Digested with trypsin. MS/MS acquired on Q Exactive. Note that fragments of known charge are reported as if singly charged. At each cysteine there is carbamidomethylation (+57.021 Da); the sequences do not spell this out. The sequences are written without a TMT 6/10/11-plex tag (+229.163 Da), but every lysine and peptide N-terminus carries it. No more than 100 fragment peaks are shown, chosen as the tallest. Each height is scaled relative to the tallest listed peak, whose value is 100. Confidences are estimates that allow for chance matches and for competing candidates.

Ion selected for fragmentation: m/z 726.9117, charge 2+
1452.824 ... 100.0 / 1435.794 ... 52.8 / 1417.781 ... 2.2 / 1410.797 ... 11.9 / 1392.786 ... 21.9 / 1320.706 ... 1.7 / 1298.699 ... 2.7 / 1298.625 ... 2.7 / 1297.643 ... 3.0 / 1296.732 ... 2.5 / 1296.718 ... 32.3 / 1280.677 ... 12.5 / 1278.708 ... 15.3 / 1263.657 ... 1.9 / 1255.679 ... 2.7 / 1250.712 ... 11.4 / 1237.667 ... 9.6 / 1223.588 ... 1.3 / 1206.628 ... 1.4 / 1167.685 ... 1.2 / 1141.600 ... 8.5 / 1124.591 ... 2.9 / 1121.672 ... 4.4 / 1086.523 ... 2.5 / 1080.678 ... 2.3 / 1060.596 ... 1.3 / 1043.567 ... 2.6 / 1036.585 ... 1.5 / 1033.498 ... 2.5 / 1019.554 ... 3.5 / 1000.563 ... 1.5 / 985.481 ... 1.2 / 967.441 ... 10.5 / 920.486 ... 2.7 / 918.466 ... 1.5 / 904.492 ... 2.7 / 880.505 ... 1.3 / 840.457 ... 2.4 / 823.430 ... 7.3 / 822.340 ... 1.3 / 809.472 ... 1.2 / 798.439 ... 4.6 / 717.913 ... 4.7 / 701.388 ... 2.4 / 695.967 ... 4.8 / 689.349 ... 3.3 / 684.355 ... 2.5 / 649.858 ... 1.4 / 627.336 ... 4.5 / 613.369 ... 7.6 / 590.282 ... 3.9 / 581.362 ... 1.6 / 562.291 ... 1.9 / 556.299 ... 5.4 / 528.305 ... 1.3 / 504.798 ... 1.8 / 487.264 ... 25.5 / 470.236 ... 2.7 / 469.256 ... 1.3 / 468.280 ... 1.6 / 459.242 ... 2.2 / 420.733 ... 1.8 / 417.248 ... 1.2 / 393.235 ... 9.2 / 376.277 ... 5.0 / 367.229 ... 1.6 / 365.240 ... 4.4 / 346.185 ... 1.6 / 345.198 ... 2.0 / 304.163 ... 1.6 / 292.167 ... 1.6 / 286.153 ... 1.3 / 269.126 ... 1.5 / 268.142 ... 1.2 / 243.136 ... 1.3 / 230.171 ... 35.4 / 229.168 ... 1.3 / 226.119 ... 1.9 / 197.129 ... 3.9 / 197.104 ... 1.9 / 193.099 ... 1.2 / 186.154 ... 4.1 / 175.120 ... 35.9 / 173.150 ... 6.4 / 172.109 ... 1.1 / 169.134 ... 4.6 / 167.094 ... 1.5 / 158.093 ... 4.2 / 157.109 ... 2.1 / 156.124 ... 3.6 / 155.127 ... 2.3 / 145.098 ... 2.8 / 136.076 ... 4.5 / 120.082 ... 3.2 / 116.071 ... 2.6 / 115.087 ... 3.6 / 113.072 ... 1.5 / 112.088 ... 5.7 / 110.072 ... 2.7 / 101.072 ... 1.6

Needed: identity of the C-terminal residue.
Arginine, written R.

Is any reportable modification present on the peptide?
The answer is no.

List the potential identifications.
{"YYAGRPVIER": "99%"}

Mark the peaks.
y(1) (175.120), y(2) (304.163), y(3) (417.248), y(5) (613.369), y(9) (1060.596), b(1) (393.235), b(2) (556.299), b(3) (627.336), b(4) (684.355), b(5) (840.457), b(5)²⁺ (420.733), b(6)²⁺ (469.256), b(7) (1036.585), b(9) (1278.708), y(1)-H2O (157.109), y(1)-NH3 (158.093), y(2)-H2O (286.153), y(7)-NH3 (809.472), y(8)-NH3 (880.505), y(9)-NH3 (1043.567), b(5)-NH3 (823.430), b(6)-NH3 (920.486), b(7)-NH3 (1019.554), a(1) (365.240), a(2) (528.305), a(9) (1250.712), parent-H2O²⁺ (717.913), parent (1452.824), immonium R-NH3 (112.088), immonium Y (136.076), whole tag (230.171)